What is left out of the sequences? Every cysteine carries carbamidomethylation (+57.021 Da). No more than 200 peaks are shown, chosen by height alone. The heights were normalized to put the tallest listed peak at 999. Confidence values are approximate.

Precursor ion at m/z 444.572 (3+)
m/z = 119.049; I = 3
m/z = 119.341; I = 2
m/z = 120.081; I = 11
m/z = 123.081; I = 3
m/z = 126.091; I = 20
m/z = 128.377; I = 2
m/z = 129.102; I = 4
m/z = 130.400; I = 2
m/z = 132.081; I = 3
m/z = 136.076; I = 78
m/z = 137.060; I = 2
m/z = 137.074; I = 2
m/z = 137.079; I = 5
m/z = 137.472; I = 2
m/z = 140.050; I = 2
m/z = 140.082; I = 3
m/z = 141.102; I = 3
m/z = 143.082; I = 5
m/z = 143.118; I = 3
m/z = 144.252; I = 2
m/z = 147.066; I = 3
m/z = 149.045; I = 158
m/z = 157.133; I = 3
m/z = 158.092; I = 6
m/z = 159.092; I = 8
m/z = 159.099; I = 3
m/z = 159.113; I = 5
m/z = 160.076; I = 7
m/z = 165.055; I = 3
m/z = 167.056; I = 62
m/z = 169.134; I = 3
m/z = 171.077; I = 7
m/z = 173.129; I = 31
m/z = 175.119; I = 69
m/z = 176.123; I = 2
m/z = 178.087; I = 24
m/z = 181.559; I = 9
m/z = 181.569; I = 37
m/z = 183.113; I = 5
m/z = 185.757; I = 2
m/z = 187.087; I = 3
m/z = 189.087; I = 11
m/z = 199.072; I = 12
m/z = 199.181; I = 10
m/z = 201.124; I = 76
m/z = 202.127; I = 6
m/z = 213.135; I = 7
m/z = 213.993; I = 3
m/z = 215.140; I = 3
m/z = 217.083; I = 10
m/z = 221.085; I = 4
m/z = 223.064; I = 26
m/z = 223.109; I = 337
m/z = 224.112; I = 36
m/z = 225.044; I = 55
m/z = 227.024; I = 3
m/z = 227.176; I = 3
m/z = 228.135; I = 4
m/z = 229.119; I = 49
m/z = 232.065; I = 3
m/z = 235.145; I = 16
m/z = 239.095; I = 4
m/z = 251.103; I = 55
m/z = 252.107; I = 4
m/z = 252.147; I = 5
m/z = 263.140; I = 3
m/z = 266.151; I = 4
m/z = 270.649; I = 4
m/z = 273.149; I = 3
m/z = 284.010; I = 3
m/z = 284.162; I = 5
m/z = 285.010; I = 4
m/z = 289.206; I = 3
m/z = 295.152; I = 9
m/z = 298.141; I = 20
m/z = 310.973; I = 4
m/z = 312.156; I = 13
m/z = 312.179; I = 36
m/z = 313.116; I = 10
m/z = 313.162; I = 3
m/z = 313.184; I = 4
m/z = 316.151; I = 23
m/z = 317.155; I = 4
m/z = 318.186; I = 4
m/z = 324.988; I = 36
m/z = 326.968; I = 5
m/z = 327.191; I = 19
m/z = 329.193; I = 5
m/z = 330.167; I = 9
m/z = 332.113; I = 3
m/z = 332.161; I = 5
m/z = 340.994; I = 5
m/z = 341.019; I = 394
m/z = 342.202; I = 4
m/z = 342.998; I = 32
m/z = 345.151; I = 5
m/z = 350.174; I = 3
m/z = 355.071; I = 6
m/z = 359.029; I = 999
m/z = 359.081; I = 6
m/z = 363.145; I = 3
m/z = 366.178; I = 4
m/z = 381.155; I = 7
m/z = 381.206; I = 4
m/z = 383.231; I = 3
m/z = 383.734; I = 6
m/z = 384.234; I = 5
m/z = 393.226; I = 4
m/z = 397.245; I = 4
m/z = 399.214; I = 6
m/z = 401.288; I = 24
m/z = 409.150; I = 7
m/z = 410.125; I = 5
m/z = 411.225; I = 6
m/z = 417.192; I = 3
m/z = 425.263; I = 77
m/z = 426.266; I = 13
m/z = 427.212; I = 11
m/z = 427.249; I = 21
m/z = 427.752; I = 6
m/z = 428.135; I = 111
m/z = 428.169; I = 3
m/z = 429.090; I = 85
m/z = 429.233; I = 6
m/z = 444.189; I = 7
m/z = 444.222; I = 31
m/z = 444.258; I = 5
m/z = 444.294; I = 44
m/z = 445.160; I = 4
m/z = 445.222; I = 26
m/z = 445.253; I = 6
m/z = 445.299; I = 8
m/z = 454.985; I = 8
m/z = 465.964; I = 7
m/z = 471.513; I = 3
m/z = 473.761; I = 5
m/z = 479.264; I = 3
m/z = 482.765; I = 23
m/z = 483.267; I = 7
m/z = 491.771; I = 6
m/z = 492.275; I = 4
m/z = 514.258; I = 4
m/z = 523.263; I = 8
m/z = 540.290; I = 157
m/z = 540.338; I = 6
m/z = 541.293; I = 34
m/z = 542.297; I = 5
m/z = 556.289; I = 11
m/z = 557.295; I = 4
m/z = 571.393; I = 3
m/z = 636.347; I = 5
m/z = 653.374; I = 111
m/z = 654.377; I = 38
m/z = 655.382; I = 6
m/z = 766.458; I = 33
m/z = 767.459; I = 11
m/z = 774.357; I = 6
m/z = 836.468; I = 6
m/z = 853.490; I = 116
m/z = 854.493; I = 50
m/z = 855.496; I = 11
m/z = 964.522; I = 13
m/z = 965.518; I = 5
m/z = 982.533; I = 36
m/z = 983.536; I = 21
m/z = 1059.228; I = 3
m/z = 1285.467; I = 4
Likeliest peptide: SYVESLIDIHR (prob. 99%)
Elemental formula: C59H94N16O19
Monoisotopic mass: 1330.6881 Da
Share of listed intensity explained: 37%
Order taken from the database: S1-Y2
Matched peaks: Imm-Y 136.076, Imm-Y isotope 137.079, y_1-NH3 158.092, y_1 175.119, y_1 isotope 176.123, y_3 2+ 213.135, a_2 223.109, a_2 isotope 224.112, b_2 251.103, b_2 isotope 252.107, y_4 2+ 270.649, y_2-NH3 295.152, VES-H2O internal 298.141, ESL-H2O internal 312.156, y_2 312.179, ESL-H2O internal isotope 313.162, y_2 isotope 313.184, VES internal 316.151, VES internal isotope 317.155, y_5-H2O 2+ 318.186, y_5 2+ 327.191, ESL internal 330.167, b_3-H2O 332.161, LID internal 342.202, b_3 350.174, DIH internal 366.178, y_6 2+ 383.734, y_6 2+ isotope 384.234, y_3 425.263, y_3 isotope 426.266, y_7 2+ 427.249, y_7 2+ isotope 427.752, VESL internal 429.233, IDIH internal 479.264, y_8-H2O 2+ 482.765, y_8-H2O 2+ isotope 483.267, y_8 2+ 491.771, y_8 2+ isotope 492.275, y_4-NH3 523.263, y_4 540.290, y_4 isotope 541.293, y_4 2nd isotope 542.297, y_5-NH3 636.347, y_5 653.374, y_5 isotope 654.377, y_5 2nd isotope 655.382, y_6 766.458, y_6 isotope 767.459, y_7-NH3 836.468, y_7 853.490, y_7 isotope 854.493, y_7 2nd isotope 855.496, y_8-H2O 964.522, y_8-H2O isotope 965.518, y_8 982.533, y_8 isotope 983.536

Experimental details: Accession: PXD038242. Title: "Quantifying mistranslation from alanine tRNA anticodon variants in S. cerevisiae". Species of origin: Saccharomyces cerevisiae. Sample details: material: cells; medium: medium lacking leucine and uracil. Proteins were proteolysed with trypsin. Measured on Orbitrap Eclipse (HCD).